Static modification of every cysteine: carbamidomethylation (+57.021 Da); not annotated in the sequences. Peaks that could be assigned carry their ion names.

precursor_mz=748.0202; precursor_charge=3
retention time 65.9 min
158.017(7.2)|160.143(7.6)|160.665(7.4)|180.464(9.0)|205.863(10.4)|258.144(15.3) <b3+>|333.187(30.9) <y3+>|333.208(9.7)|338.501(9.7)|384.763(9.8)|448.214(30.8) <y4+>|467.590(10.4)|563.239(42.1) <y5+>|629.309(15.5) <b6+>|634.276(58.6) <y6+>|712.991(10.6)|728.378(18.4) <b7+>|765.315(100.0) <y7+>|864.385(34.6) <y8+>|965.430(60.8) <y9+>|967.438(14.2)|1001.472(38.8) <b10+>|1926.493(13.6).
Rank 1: TGVIEEVSADYITVMADDGTR
Chance of being right: 0.99
Modified residues: none | Theoretical neutral mass: 2241.0471 Da | Mass error: -3.7 ppm | Matched intensity: 79% | Protein: DNA-directed RNA polymerase subunit beta (rpoB, P60281) | Location: 638-658 | Taxon: Mycolicibacterium smegmatis | Residues the ladder does not order: T1-V3, I4-E6, S8-D10, Y11-I12, G19-R21

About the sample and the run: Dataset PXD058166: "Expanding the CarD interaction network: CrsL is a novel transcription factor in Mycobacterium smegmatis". Sampled organism(s): Mycolicibacterium smegmatis. For digestion, trypsin was used. Mass spectrometer Orbitrap Fusion Lumos, fragmentation HCD.